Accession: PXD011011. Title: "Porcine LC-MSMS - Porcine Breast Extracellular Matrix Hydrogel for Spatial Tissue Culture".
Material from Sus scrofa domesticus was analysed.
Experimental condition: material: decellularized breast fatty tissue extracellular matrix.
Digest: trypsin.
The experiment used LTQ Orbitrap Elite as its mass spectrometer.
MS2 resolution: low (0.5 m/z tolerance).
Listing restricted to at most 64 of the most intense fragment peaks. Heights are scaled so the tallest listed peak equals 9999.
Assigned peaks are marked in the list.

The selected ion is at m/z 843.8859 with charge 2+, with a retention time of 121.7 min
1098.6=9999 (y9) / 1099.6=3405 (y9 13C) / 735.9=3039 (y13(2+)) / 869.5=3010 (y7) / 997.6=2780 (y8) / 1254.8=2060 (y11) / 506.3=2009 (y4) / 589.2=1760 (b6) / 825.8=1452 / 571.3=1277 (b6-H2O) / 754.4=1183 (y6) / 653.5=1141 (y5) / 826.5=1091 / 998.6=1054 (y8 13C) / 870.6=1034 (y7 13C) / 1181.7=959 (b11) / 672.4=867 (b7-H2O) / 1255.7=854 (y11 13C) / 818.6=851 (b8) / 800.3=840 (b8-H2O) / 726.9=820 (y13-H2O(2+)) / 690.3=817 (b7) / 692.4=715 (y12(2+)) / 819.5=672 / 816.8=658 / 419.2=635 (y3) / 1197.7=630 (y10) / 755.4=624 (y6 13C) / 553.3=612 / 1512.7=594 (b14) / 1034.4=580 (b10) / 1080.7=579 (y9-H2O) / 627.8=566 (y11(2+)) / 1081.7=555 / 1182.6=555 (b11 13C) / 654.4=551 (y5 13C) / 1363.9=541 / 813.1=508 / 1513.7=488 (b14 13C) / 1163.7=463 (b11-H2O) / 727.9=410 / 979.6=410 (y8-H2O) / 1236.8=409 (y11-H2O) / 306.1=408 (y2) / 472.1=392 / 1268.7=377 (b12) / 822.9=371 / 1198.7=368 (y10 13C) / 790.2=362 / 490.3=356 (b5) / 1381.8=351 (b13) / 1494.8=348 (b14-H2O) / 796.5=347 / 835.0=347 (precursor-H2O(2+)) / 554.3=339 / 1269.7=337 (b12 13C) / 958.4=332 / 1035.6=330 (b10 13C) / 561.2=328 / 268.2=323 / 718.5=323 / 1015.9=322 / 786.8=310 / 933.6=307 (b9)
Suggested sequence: DTSEGVTQDTFSLMR
Confidence in the match: almost certain, 99%
Modifications: none; Molecular formula: C69H111N19O28S; Matched intensity: 83%; Backbone bonds with an ion: 13 of 14; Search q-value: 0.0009; Cleavage: one end was not made by the enzyme